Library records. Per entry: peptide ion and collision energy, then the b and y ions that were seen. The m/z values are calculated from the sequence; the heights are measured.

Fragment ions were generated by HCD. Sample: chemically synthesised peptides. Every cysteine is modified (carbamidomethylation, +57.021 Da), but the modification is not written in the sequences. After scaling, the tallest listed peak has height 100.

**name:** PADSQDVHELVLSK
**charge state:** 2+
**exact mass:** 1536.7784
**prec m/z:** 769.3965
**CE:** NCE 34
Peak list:
147.113;60 [y1]
169.097;34 [b2]
234.145;100 [y2]
284.124;55 [b3]
347.229;66 [y3]
371.156;18 [b4]
425.688;13 [b8^2+]
446.297;26 [y4]
490.209;87 [b9^2+]
499.215;8 [b5]
520.293;15 [y9^2+]
546.751;75 [b10^2+]
559.381;17 [y5]
596.286;29 [b11^2+]
614.242;47 [b6]
627.838;12 [y11^2+]
685.352;20 [y12^2+]
688.424;21 [y6]
713.310;15 [b7]
720.870;16 [y13^2+]
825.483;49 [y7]
850.369;25 [b8]
924.551;15 [y8]
979.412;46 [b9]
1039.578;21 [y9]
1092.496;46 [b10]
1167.637;15 [y10]
1191.564;43 [b11]
1254.669;18 [y11]
1304.648;16 [b12]
1369.696;19 [y12]
1440.733;15 [y13]
END

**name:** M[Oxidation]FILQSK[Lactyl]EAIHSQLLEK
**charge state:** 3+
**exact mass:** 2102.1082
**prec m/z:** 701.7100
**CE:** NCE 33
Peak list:
147.113;57 [y1]
276.155;26 [y2]
295.111;79 [b2]
389.239;18 [y3]
408.195;100 [b3]
427.740;16 [y7^2+]
502.324;14 [y4]
519.801;5 [y9^2+]
630.382;5 [y5]
649.338;7 [b5]
684.380;15 [y11^2+]
717.414;38 [y6]
727.896;38 [y12^2+]
791.925;17 [y13^2+]
848.467;34 [y14^2+]
854.473;67 [y7]
905.009;17 [y15^2+]
967.557;23 [y8]
1038.594;31 [y9]
1167.637;35 [y10]
1367.753;10 [y11]
1454.785;32 [y12]
END

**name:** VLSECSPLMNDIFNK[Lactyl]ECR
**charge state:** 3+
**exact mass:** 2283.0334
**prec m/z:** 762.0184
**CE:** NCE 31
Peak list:
175.119;100 [y1]
213.160;92 [b2]
300.192;32 [b3]
429.234;28 [b4]
519.755;13 [y7^2+]
589.265;4 [b5]
664.308;4 [y4]
804.879;3 [y12^2+]
928.410;2 [y14^2+]
1038.504;8 [y7]
END

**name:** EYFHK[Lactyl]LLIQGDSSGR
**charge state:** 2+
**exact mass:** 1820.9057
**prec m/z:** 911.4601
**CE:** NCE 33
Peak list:
175.119;100 [y1]
406.204;43 [y4]
578.253;11 [y6]
706.311;15 [y7]
777.357;21 [b5]
819.396;21 [y8]
932.480;23 [y9]
1045.564;31 [y10]
1245.680;15 [y11]
END

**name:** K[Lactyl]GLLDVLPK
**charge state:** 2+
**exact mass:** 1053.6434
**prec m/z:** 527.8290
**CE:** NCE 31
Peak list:
147.113;20 [y1]
244.166;100 [y2]
258.145;26 [b2]
286.176;1 [y5^2+]
349.708;1 [b6^2+]
357.250;18 [y3]
371.229;38 [b3]
406.250;1 [b7^2+]
456.318;12 [y4]
484.313;7 [b4]
571.345;12 [y5]
599.340;5 [b5]
684.429;19 [y6]
698.408;9 [b6]
797.513;15 [y7]
811.492;3 [b7]
854.535;24 [y8]
908.545;1 [b8]
END

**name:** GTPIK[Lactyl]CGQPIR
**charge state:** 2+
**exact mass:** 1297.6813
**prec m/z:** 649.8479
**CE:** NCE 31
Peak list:
159.076;28 [b2]
175.119;88 [y1]
256.129;23 [b3]
288.203;7 [y2]
385.256;100 [y3]
506.250;2 [b9^2+]
513.314;17 [y4]
569.329;11 [b5]
570.336;76 [y5]
570.813;2 [y9^2+]
729.360;1 [b6]
786.381;11 [b7]
930.483;8 [y7]
1043.567;1 [y8]
END

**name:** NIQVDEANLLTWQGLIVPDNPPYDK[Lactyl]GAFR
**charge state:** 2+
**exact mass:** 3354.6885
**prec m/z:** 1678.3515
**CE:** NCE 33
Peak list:
175.119;7 [y1]
228.134;11 [b2]
322.187;5 [y2]
356.193;20 [b3]
450.246;15 [y4]
455.261;15 [b4]
570.288;4 [b5]
650.362;58 [y5]
699.331;5 [b6]
765.389;9 [y6]
770.368;14 [b7]
884.411;3 [b8]
997.495;22 [b9]
1025.505;11 [y8]
1110.579;3 [b10]
1122.558;59 [y9]
1123.566;55 [y19^2+]
1236.601;47 [y10]
1351.628;5 [y11]
1448.680;100 [y12]
1547.749;23 [y13]
1660.833;7 [y14]
1773.917;4 [y15]
1830.938;9 [y16]
END

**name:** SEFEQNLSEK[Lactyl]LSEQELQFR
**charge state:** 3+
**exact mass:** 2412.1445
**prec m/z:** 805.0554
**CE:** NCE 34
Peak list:
175.119;36 [y1]
217.082;36 [b2]
322.187;26 [y2]
364.150;11 [b3]
450.246;26 [y3]
493.193;8 [b4]
563.330;34 [y4]
621.251;4 [b5]
692.373;31 [y5]
735.294;7 [b6]
820.431;40 [y6]
848.378;15 [b7]
935.411;6 [b8]
949.474;31 [y7]
1036.506;100 [y8]
1064.453;5 [b9]
1149.590;33 [y9]
1264.569;5 [b10]
1349.706;7 [y10]
1478.749;6 [y11]
1565.781;6 [y12]
END

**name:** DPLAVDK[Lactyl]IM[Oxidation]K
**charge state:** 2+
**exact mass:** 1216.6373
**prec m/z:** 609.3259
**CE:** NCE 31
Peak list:
147.113;42 [y1]
213.087;91 [b2]
294.148;61 [y2]
326.171;100 [b3]
397.208;76 [b4]
407.232;25 [y3]
411.225;3 [y6^2+]
496.277;21 [b5]
551.812;12 [y9^2+]
607.348;29 [y4]
722.375;54 [y5]
811.420;3 [b7]
821.444;56 [y6]
892.481;77 [y7]
924.504;4 [b8]
1005.565;23 [y8]
END

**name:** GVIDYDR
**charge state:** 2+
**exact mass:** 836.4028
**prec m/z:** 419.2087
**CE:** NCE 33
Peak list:
157.097;20 [b2]
175.119;64 [y1]
290.146;7 [y2]
453.209;85 [y3]
568.236;100 [y4]
663.298;1 [b6]
681.320;73 [y5]
END

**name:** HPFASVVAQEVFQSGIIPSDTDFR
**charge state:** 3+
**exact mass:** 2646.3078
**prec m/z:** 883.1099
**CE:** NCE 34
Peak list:
175.119;81 [y1]
235.119;17 [b2]
322.187;51 [y2]
405.219;8 [b8^2+]
533.769;17 [b10^2+]
538.262;14 [y4]
639.325;9 [b6]
668.331;29 [y12^2+]
738.393;29 [b7]
740.321;10 [y6]
809.430;15 [b8]
837.374;100 [y7]
937.489;13 [b9]
950.458;27 [y8]
1063.542;11 [y9]
1066.532;31 [b10]
1120.563;26 [y10]
1165.600;22 [b11]
1207.595;26 [y11]
1312.668;17 [b12]
END

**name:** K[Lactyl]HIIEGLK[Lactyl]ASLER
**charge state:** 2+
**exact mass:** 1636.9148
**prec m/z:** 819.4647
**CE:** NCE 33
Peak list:
175.119;11 [y1]
304.162;1 [y2]
338.182;100 [b2]
417.246;2 [y3]
451.266;45 [b3]
504.278;3 [y4]
564.350;7 [b4]
575.315;6 [y5]
693.393;7 [b5]
719.407;11 [y12^2+]
750.414;2 [b6]
775.431;7 [y6]
863.499;3 [b7]
888.515;4 [y7]
945.536;37 [y8]
1063.615;2 [b8]
1074.579;39 [y9]
1134.652;2 [b9]
1187.663;77 [y10]
1300.747;69 [y11]
1437.806;1 [y12]
END

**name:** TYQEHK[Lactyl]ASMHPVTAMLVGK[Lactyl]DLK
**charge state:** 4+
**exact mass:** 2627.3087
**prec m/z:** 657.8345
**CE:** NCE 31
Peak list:
147.113;16 [y1]
260.197;20 [y2]
265.118;4 [b2]
282.176;1 [y7^3+]
287.136;1 [b6^3+]
316.684;5 [y5^2+]
366.219;8 [y6^2+]
375.224;8 [y3]
393.177;1 [b3]
422.761;3 [y7^2+]
429.193;1 [b10^3+]
494.278;3 [y13^3+]
494.566;1 [b12^3+]
509.235;1 [b8^2+]
522.219;1 [b4]
575.340;6 [y4]
632.361;100 [y5]
643.285;9 [b10^2+]
659.278;3 [b5]
666.326;1 [b17^3+]
672.384;2 [y12^2+]
691.812;3 [b11^2+]
731.430;52 [y6]
741.346;12 [b12^2+]
791.870;12 [b13^2+]
827.388;53 [b14^2+]
843.094;3 [y21^3+]
844.514;13 [y7]
849.950;1 [y15^2+]
859.394;5 [b6]
885.468;1 [y16^2+]
892.908;44 [b15^2+]
930.432;5 [b7]
949.450;7 [b16^2+]
975.554;4 [y8]
998.985;4 [b17^2+]
1017.464;1 [b8]
1027.495;1 [b18^2+]
1046.591;1 [y9]
1118.577;1 [y19^2+]
1127.553;1 [b19^2+]
1147.639;1 [y10]
1148.504;4 [b9]
1241.609;1 [b21^2+]
1285.563;7 [b10]
1343.760;1 [y12]
END